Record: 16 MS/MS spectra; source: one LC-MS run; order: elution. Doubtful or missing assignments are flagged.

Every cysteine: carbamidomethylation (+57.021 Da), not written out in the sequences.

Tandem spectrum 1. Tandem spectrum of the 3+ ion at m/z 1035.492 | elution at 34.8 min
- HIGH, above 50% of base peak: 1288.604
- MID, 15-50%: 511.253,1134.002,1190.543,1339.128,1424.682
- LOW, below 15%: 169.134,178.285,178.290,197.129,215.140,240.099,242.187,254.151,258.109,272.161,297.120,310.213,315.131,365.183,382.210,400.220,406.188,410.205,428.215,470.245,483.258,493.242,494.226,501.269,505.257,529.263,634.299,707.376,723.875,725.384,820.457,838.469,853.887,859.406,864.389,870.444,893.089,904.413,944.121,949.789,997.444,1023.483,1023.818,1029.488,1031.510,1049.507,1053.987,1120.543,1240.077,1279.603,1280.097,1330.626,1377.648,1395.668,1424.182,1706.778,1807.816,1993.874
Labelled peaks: internal-PV-CO 169.134, internal-PV 197.129, internal-LT 215.140, b2-H2O 240.099, internal-GLT-H2O 254.151, b2 258.109, internal-GLT 272.161, b3-H2O 297.120, internal-PVL 310.213, b3 315.131, a4 400.220, y3 406.188, b4-H2O 410.205, b4 428.215, internal-PVLC 470.245, a5 501.269, y4 505.257, b5-H2O 511.253, b5 529.263, y5 634.299, b7-H2O 707.376, b7 725.384, b8-H2O 820.457, b8 838.469, y15++ 853.887, y7 864.389, y16++ 904.413, y26+++ 949.789, y18++ 997.444, p-H2O+++ 1029.488, y9 1049.507, y19++ 1053.987, y10 1120.543, y20++ 1134.002, y21++ 1190.543, y22++ 1240.077, y23-H2O++ 1279.603, y23-NH3++ 1280.097, y23++ 1288.604, y24-NH3++ 1330.626, y24++ 1339.128, y12 1377.648, y25++ 1395.668, y26++ 1424.182, y26++ iso1 1424.682, y15 1706.778, y16 1807.816, y18 1993.874
ID: EQGLTPVLCIGETEAENE(me)AGKTEEVCAR
Chance of being right: 80%
Runners-up: anything else - 20%

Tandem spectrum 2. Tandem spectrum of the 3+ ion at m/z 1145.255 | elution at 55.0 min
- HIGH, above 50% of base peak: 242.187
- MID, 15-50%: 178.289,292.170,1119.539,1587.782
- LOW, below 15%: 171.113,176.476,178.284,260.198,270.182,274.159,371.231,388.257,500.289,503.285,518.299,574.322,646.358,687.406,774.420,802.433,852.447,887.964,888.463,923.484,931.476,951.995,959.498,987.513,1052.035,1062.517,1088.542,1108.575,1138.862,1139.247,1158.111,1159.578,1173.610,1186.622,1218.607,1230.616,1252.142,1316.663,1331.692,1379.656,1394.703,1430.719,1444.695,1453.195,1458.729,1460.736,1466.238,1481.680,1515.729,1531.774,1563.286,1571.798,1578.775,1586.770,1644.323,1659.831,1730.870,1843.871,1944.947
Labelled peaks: y2-H2O 242.187, y2 260.198, internal-VAV 270.182, y3-NH3 371.231, y3 388.257, y4 503.285, y5 574.322, y6 687.406, y7 802.433, y8 931.476, y9 1062.517, y10 1119.539, y11 1218.607, y12 1331.692, y13 1460.736, y14 1531.774, y16 1659.831, y17 1730.870
ID: SVRVAVFTQGAN(deam)AEAAKAAGAELVGMEDLADQIK selected as M+2
Chance of being right: 60%
Runners-up: SVRVAVFTQ(deam)GANAEAAKAAGAELVGMEDLADQIK selected as M+2 - 20%; SVRVAVFTQGANAEAAKAAGAELVGMEDLADQIK selected as M+3 - 10%
Source protein: Large ribosomal subunit protein uL1 (rplA, P0A7L2)
Position in protein: 72-105
Organism: Escherichia coli

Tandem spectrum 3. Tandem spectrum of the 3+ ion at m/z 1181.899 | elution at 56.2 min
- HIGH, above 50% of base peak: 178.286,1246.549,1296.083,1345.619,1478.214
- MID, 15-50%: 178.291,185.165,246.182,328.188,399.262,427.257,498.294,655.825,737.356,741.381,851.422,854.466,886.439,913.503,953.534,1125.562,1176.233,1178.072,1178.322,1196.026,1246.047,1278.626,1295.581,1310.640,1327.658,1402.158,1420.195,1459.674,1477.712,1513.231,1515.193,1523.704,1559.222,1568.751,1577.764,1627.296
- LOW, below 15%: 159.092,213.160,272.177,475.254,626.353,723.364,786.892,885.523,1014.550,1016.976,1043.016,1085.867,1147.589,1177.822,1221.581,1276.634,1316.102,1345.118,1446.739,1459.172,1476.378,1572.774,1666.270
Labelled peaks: a2 185.165, b2 213.160, y2 246.182, b3 328.188, a4 399.262, b4 427.257, y5 475.254, b5 498.294, b6 626.353, b7-H2O 723.364, b7 741.381, b8 854.466, y9 913.503, b9 953.534, y10 1014.550, y23++ 1246.047, y23++ iso1 1246.549, y12 1276.634, y24++ 1295.581, y24++ iso1 1296.083, y25++ 1345.118, y25++ iso1 1345.619, y14 1446.739, y27++ 1459.172, y27++ iso1 1459.674
ID: LVDVAQDLVVTEDDCGTHEGIMMTPVIEGGDVK selected as M+1
Chance of being right: 70%
Runners-up: anything else - 30%

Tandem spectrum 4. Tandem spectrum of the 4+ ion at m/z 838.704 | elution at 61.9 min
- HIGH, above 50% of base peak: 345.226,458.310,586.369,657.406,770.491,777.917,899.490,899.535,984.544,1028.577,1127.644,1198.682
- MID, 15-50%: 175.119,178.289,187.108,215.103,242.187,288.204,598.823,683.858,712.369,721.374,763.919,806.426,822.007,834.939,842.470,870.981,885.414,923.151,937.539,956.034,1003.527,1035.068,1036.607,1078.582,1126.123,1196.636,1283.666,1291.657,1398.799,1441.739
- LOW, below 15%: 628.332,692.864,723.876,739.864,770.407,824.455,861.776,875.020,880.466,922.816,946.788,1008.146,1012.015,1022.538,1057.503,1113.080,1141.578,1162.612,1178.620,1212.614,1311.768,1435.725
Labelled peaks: y1 175.119, a2 187.108, b2 215.103, y2 288.204, y3 345.226, y4 458.310, y5 586.369, b11++ 598.823, b6 628.332, y6 657.406, b13-H2O++ 683.858, b13++ 692.864, b14-H2O++ 712.369, b14++ 721.374, y7 770.491, b15++ 777.917, b16++ 806.426, b8 824.455, b17++ 834.939, y16++ 842.470, y17++ 870.981, y18++ 899.490, y8 899.535, b9 937.539, y19++ 956.034, y20++ 984.544, b21-H2O++ 1012.015, y9 1028.577, y21++ 1035.068, b10 1036.607, y22++ 1078.582, b23++ 1113.080, y10 1127.644, b24++ 1162.612, b11-H2O 1178.620, b11 1196.636, y11 1198.682, b12 1283.666, b26++ 1291.657, y12 1311.768, y13 1398.799, b14 1441.739
ID: AE(me)LDGKPVIVCSTGIGGPSTSIAVEELAQLGIR
Chance of being right: 85%
Runners-up: anything else - 15%
Formula: C145H247N39O49S
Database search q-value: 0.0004
Source protein: Uridine phosphorylase (udp, P12758)
Position in protein: 55-87
Organism: Escherichia coli

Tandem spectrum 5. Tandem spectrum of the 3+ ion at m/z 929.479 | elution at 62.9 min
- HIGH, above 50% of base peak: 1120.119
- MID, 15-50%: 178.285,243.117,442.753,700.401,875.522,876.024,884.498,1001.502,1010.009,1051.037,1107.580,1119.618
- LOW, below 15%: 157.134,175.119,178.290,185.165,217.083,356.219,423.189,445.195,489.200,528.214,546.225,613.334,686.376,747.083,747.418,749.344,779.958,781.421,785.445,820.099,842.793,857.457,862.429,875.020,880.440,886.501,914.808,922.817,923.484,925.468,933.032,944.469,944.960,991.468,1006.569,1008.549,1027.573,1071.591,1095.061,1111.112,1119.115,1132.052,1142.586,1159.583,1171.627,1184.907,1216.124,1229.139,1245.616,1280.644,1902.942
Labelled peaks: y1 175.119, b2 217.083, y7++ 442.753, b4 445.195, b6 686.376, b7 785.445, y22+++ 857.457, y15++ 880.440, y7 884.498, p-H2O+++ 923.484, y16++ 944.960, y17++ 1001.502, b9 1027.573, y18++ 1051.037, y19++ 1107.580, y20++ 1171.627, y21++ 1229.139, b17 1902.942
ID: TDLDKLVIEME(me)TNGTIDPE(me)EAIRR
Chance of being right: 10%
Runners-up: TDLDKLVIEME(me)TNGTIDPEE(me)AIRR - 10%; TDLDKLVIEME(me)TNGTIDPEEAIR(me)R - 5%; anything else - 75%

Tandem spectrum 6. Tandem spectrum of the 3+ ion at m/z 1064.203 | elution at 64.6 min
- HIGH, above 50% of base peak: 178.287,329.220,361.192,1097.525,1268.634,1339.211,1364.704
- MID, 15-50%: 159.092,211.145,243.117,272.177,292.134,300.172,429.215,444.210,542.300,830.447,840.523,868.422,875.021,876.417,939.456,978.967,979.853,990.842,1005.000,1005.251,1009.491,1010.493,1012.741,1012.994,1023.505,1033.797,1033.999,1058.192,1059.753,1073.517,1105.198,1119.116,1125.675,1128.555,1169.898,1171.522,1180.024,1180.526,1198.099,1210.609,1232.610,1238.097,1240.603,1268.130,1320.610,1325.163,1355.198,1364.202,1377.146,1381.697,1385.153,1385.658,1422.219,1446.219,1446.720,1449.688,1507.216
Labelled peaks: no assignments
ID: unassigned

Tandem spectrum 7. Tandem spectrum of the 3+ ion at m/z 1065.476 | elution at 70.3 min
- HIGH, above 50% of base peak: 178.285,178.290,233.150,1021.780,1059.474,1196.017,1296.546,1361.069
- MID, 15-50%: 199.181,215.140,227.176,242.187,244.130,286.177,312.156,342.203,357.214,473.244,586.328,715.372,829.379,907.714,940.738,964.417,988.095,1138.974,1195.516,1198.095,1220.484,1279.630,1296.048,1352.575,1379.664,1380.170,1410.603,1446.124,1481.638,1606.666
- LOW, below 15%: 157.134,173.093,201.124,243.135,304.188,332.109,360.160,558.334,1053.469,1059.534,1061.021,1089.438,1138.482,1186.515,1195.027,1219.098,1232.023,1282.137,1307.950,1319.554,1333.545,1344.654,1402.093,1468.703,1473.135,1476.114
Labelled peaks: internal-AT 173.093, a2 199.181, internal-IS 201.124, y2-H2O 215.140, b2 227.176, y2 233.150, internal-LE 243.135, internal-AAT 244.130, y3-H2O 286.177, y3 304.188, internal-SDE 332.109, b3 342.203, y4-H2O 357.214, internal-IDM 360.160, b4 473.244, a5 558.334, b5 586.328, b6 715.372, p-H2O+++ 1059.474, b19++ 1138.974, b20-H2O++ 1186.515, b20++ 1195.516, b20++ iso1 1196.017, b10 1220.484, y22-NH3++ 1232.023, y23-H2O++ 1296.048, b22++ 1296.546, b11 1319.554, b23++ 1361.069, b24-NH3++ 1402.093, b24++ 1410.603, b25++ 1446.124, b26-NH3++ 1473.135, y26-NH3++ 1476.114, b26++ 1481.638
ID: LIDMLEDCDDVQEVYHN(deam)GEISDEVAATL
Chance of being right: 90%
Runners-up: LIDMLEDCDDVQ(deam)EVYHNGEISDEVAATL - 5%
Formula: C134H208N32O54S2
Source protein: Probable transcriptional regulatory protein YebC (yebC, P67176)
Position in protein: 219-246
Organism: Escherichia coli

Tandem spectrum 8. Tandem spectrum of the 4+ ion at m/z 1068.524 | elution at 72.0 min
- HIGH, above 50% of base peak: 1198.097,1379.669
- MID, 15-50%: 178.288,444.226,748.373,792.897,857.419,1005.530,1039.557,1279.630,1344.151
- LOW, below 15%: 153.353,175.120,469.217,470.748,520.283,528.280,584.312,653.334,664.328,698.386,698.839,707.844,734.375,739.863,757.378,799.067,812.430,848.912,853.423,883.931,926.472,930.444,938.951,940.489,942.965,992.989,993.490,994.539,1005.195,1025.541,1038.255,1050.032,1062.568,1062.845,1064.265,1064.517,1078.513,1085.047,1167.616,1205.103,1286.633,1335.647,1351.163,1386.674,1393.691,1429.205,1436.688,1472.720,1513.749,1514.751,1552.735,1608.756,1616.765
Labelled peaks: y1 175.120, b8++ 470.748, b9++ 520.283, b4 528.280, b10++ 584.312, b11++ 664.328, b6 698.386, b12-H2O++ 698.839, b12++ 707.844, b13-H2O++ 748.373, b13++ 757.378, b14++ 792.897, y20+++ 799.067, b7 812.430, b15-NH3++ 848.912, y21+++ 853.423, b15++ 857.419, b16-NH3++ 930.444, b16++ 938.951, b8 940.489, y16++ 992.989, y16++ iso1 993.490, b9 1039.557, p-NH3++++ 1064.265, p-NH3++++ iso1 1064.517, b19-H2O++ 1078.513, y18++ 1085.047, b10 1167.616, y20++ 1198.097, y21++ 1279.630, y22-NH3++ 1335.647, y22++ 1344.151, y23++ 1379.669, y24++ 1429.205, y25++ 1472.720, b13 1513.749, b13 iso1 1514.751, y26++ 1552.735, y27++ 1616.765
ID: RIE(me)DGINQVQCSVAEYPEAITYLLEQYDRVEAEEAR
Chance of being right: 20%
Runners-up: R(me)IEDGINQVQCSVAEYPEAITYLLEQYDRVEAEEAR - 10%; RIED(me)GINQVQCSVAEYPEAITYLLEQYDRVEAEEAR - 10%; anything else - 60%

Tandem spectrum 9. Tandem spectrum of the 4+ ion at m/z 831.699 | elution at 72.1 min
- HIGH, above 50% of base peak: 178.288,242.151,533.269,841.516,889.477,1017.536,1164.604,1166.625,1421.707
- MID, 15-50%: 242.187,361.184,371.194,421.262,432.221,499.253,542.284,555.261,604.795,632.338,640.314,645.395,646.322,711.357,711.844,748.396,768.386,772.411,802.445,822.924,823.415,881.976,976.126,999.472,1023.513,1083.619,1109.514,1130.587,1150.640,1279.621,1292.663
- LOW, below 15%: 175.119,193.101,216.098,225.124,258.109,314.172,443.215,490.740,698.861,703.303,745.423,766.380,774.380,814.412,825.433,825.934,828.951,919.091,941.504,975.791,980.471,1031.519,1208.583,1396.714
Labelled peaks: y2-H2O 242.187, b3 314.172, y8++ 421.262, b4 443.215, b5 542.284, y6 645.395, y16++ 772.411, y17++ 828.951, y8 841.516, b10 1023.513, y11 1083.619, b13 1396.714
ID: GIE(me)EVGPNNVPYIVATITSNSAGGQPVSLANLK
Chance of being right: 35%
Runners-up: anything else - 65%

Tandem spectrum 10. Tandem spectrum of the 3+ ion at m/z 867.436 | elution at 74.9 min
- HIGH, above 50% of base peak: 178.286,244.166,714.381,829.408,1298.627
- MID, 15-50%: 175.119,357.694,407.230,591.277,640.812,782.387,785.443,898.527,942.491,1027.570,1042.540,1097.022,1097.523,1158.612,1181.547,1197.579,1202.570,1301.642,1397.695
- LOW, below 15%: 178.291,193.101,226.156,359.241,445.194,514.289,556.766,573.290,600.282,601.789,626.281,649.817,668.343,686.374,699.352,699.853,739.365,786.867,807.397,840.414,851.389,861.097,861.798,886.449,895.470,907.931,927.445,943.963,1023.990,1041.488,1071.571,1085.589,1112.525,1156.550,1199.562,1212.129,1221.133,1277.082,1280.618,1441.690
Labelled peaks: y1 175.119, y6++ 357.694, y3 359.241, b4 445.194, b9++ 514.289, b5 573.290, y12-NH3++ 640.812, b6 686.374, y6 714.381, b7 785.443, y7 829.408, b16++ 886.449, b8 898.527, y8 942.491, b17++ 943.963, b9 1027.570, b20-H2O++ 1112.525, y11-NH3 1197.579, y12-NH3 1280.618
ID: TDLDKLVIEM(ox)ET(-h2o)NGTIDPEEAIR
Chance of being right: 60%
Runners-up: TDLDKLVIEM(ox)E(-h2o)TNGTIDPEEAIR - 15%; TDLDKLVIEM(ox)ETNGT(-h2o)IDPEEAIR - 15%
Source protein: DNA-directed RNA polymerase subunit alpha (rpoA, P0A7Z6)
Position in protein: 196-218
Organism: Escherichia coli

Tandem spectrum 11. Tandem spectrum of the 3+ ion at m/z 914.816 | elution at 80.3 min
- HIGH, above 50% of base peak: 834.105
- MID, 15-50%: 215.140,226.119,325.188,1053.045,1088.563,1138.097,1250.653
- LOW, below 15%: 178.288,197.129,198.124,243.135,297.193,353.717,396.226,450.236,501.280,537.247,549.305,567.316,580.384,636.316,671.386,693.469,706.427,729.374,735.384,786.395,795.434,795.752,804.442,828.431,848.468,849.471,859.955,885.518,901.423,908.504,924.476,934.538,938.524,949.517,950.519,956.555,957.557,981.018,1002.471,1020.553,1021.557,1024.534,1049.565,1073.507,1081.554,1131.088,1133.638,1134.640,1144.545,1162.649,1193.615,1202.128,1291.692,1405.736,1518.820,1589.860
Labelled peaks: internal-PQ-CO 198.124, a2 215.140, internal-PQ 226.119, b2 243.135, internal-PQV 325.188, y5++ 353.717, internal-PQVA 396.226, b4-H2O 450.236, b5-H2O 549.305, b5 567.316, y5 706.427, y13++ 795.434, y22+++ 834.105, y14++ 859.955, y15++ 924.476, y7 934.538, y16++ 981.018, b10 1024.534, y8 1049.565, y18++ 1053.045, y19++ 1088.563, y20++ 1138.097, y9 1162.649, y21-NH3++ 1193.615, y21++ 1202.128, y22++ 1250.653, y10 1291.692, y11 1405.736, y12 1518.820, y13 1589.860
ID: EIPQVAGSLEEALNELDLDRE(me)FLK
Chance of being right: 60%
Runners-up: EIPQVAGSLEEALNELDLDR(me)EFLK - 30%; anything else - 10%
Source protein: Glutamine synthetase (glnA, P0A9C7)
Position in protein: 407-430
Organism: Escherichia coli

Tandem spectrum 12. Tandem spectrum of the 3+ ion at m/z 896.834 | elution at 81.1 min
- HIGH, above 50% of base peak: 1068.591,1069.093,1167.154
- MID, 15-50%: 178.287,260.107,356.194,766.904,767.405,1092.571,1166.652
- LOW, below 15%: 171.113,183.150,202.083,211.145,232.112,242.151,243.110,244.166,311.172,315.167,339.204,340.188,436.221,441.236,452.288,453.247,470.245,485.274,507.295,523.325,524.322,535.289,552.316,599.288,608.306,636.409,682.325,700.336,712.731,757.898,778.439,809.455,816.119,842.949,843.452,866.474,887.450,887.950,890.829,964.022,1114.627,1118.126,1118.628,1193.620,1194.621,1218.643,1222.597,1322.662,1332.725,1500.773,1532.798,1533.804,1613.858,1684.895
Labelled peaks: b2 171.113, b3 242.151, internal-GAN 243.110, internal-NPV 311.172, internal-PLQ 339.204, b4 356.194, b5-NH3 436.221, internal-PLQL 452.288, b5 453.247, internal-PLQLA 523.325, a6 524.322, b6-NH3 535.289, b6 552.316, internal-PLQLAI 636.409, y23+++ 816.119, y16++ 842.949, y16++ iso1 843.452, p-NH3+++ 890.829, y20++ 1068.591, y20++ iso1 1069.093, y10 1114.627, y21++ 1118.126, y21++ iso1 1118.628, y22++ 1166.652, y22++ iso1 1167.154, y14 1500.773, y15 1613.858, y16 1684.895
ID: LGANPVPLQLAIGAEEHFTGVVDLVK selected as M+1
Chance of being right: 90%
Formula: C123H199N31O36
Source protein: Elongation factor G (fusA, P0A6N0)
Position in protein: 162-187
Organism: Escherichia coli

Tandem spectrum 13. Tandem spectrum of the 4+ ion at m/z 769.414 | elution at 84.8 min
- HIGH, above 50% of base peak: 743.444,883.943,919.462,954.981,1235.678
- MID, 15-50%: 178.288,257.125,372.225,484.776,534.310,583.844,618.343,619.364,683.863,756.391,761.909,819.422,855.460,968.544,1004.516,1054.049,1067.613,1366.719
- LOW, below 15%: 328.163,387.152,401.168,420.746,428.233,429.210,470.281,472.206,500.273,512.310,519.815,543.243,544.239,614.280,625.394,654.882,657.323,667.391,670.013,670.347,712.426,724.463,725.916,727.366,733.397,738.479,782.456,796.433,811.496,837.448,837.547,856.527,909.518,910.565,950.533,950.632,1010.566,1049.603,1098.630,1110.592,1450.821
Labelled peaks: no assignments
ID: unassigned

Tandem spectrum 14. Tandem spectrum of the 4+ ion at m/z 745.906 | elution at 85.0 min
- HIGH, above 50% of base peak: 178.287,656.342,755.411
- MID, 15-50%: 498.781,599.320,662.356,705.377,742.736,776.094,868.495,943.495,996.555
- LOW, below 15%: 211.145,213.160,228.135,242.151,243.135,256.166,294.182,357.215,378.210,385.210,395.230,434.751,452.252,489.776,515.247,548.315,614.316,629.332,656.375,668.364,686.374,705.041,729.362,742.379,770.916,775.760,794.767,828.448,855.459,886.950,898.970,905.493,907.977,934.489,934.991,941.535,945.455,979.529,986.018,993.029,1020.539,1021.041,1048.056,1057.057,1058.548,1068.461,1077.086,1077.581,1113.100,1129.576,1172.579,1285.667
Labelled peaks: internal-LV 213.160, internal-VQ 228.135, internal-QL 242.151, internal-LE 243.135, b3 256.166, y2 294.182, a4 357.215, y7++ 378.210, b4 385.210, y3 395.230, y8++ 434.751, y4 452.252, y9-H2O++ 489.776, y9++ 498.781, y10++ 548.315, y5 599.320, y6 656.342, b7-H2O 668.364, b7 686.374, y7 755.411, b9 828.448, y8 868.495, b18-H2O++ 898.970, y17++ 905.493, b18++ 907.977, b19-H2O++ 934.489, b19-H2O++ iso1 934.991, b10 941.535, b19++ 943.495, y9-NH3 979.529, b20++ 993.029, y9 996.555, y19++ 1020.539, y19++ iso1 1021.041, b21-H2O++ 1048.056, b21++ 1057.057, y20++ 1077.086, y20++ iso1 1077.581
ID: AALESTLAAITESLKE(me)GDAVQLVGFGTFK
Chance of being right: 55%
Runners-up: AALESTLAAITESLKEGD(me)AVQLVGFGTFK - 25%; AALESTLAAITESLK(me)EGDAVQLVGFGTFK - 5%; anything else - 15%
Source protein: DNA-binding protein HU-alpha (hupA, P0ACF2)
Position in protein: 23-51
Organism: Escherichia coli

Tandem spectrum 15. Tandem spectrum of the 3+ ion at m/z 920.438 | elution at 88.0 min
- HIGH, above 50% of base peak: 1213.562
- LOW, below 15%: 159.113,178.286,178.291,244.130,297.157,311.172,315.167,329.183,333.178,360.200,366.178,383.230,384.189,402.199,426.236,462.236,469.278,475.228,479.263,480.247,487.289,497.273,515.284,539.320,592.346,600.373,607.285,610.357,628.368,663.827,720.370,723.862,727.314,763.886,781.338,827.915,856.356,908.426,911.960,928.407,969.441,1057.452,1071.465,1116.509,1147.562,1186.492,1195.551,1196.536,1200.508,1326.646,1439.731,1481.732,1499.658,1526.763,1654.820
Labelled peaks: y3-H2O 315.167, y3 333.178, y4-H2O 462.236, y4 480.247, y7 781.338, y8 928.407, y9 1071.465, b9 1147.562, y20++ 1195.551, y10 1200.508, y13 1499.658
ID: QQILTE(me)EQYLDALEE(me)FGDEFDAK
Chance of being right: 10%
Runners-up: QQILTEE(me)QYLDALEE(me)FGDEFDAK - 10%; QQILTE(me)EQYLDALE(me)EFGDEFDAK - 10%; QQILTEE(me)QYLDALE(me)EFGDEFDAK - 10%; anything else - 60%

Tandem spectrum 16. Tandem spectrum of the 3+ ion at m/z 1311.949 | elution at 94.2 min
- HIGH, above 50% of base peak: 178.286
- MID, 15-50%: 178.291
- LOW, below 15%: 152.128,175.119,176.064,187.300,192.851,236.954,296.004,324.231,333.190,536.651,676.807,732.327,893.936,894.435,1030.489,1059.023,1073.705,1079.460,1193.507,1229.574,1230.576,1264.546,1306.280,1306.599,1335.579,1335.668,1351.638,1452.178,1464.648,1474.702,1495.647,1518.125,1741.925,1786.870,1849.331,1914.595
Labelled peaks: no assignments
ID: unassigned

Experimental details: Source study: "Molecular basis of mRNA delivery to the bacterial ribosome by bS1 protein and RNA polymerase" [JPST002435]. The sample comes from Escherichia coli. The proteins had been digested by trypsin. Fragmentation: HCD; instrument: Orbitrap Fusion Lumos.